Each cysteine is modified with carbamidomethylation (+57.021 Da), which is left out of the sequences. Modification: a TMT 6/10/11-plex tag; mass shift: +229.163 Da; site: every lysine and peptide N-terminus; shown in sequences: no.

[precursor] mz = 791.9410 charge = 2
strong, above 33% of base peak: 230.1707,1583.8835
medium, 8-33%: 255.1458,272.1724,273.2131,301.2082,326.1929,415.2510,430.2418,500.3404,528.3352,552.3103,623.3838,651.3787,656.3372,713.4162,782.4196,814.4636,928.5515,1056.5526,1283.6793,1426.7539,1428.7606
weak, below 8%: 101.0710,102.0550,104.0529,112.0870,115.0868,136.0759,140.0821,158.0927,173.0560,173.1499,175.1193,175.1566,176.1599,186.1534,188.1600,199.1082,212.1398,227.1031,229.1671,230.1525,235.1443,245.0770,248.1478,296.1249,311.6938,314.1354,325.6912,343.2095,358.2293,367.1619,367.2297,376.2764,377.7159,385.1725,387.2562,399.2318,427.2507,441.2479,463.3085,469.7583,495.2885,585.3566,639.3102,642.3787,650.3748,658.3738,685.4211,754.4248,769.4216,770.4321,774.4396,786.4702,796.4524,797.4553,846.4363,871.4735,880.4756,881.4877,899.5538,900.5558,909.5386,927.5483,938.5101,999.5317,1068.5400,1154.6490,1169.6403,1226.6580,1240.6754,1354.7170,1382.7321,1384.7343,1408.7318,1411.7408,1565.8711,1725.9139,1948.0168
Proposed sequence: AGGIGGATIPESAPR (prob. 0.99)
Modified residues: only the fixed ones; Molecular formula: C65[13C]4H116N19[15N]O22; Precursor error: -0.2 ppm; Share of listed intensity explained: 41%; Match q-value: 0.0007; Source protein: Proline-rich protein 36 (PRR36, Q9H6K5); Location: 62-76; Species: Homo sapiens; Measured neutral mass: 1581.867 Da; Order not shown by the fragments: P10-E11
Peak labels: E immonium = 102.0550, R-NH3 immonium = 112.0870, y1-NH3+ = 158.0927, y1+ = 175.1193, cleaved tag = 230.1707, y2-NH3+ = 255.1458, y2+ = 272.1724, a1+ = 273.2131, internal PES-H2O = 296.1249, b1+ = 301.2082, internal PES = 314.1354, y3+ = 343.2095, b2+ = 358.2293, internal PESA = 385.1725, a3+ = 387.2562, b3+ = 415.2510, y4+ = 430.2418, a4+ = 500.3404, b4+ = 528.3352, b5+ = 585.3566, y6-NH3+ = 639.3102, b6+ = 642.3787, y6+ = 656.3372, a7+ = 685.4211, b7+ = 713.4162, y7+ = 769.4216, a8+ = 786.4702, b8-H2O+ = 796.4524, b8+ = 814.4636, a9+ = 899.5538, b9-H2O+ = 909.5386, b9+ = 927.5483, b12+ = 1240.6754

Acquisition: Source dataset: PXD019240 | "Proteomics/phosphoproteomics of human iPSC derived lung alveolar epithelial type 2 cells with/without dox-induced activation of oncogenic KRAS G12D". Sample species: Homo sapiens. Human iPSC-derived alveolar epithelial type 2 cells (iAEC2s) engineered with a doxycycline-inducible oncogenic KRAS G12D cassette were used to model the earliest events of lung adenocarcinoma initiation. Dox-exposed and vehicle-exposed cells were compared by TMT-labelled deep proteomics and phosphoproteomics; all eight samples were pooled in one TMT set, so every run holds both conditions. Protein cleavage by trypsin. Data acquired on Q Exactive HF-X. Processing: isotope clusters collapsed and converted to charge 1; other peaks left as measured.